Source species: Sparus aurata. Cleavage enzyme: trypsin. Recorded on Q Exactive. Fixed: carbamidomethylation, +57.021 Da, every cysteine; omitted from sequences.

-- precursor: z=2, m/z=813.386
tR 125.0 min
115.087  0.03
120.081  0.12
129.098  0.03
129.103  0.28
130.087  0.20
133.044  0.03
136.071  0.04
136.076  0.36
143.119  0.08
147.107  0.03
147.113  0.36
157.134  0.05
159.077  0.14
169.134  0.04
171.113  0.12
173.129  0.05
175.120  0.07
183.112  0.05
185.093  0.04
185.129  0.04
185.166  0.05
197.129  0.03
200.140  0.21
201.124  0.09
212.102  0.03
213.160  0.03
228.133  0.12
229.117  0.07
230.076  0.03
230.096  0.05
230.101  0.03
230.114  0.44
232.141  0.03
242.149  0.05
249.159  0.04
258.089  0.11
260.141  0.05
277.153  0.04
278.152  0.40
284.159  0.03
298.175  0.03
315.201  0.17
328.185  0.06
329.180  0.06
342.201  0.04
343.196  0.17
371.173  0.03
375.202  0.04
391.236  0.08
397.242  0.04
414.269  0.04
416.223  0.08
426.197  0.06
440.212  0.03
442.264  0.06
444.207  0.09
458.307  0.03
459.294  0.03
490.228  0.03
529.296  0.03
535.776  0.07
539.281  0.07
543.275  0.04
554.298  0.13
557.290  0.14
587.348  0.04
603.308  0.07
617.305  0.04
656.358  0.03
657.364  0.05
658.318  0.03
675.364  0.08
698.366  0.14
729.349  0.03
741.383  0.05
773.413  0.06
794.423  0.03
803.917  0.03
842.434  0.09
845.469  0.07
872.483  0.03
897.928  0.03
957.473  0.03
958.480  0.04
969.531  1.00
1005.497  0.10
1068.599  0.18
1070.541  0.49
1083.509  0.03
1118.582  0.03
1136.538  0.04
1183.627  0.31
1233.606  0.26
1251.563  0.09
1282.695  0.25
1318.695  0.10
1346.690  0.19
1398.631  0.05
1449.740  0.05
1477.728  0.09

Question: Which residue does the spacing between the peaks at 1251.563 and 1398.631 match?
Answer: The spacing of 147.068 matches phenylalanine (F), whose residue mass is 147.068.

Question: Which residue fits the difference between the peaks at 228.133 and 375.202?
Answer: Subtraction gives 147.069, which matches the residue mass of phenylalanine (F) (147.068).

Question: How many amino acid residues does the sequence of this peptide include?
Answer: It contains 14 residues.

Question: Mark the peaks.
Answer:
m/z 147.113: y1
m/z 459.294: y4
m/z 675.364: y6
m/z 845.469: y8
m/z 1005.497: y9
m/z 1136.538: y10
m/z 1251.563: y11
m/z 1398.631: y12
m/z 228.133: b2
m/z 375.202: b3
m/z 490.228: b4
m/z 129.103: y1-H2O
m/z 130.087: y1-NH3
m/z 442.264: y4-NH3
m/z 200.140: a2
m/z 120.081: imm(F)
m/z 133.044: imm(C(cam))

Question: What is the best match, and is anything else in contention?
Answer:
  NLFDMCGISEAQLK	0.99
Likely interfering peptide: TGAIVDVPVGEELLGR [z=2] - b2 159.077, y1 175.120, b3 230.114, y2 232.141, b4 343.196, y4 458.307, b6 557.290, y5 587.348, b7 656.358, y7 773.413, y8 872.483, y9 969.531, y10 1068.599, y11 1183.627, y12 1282.695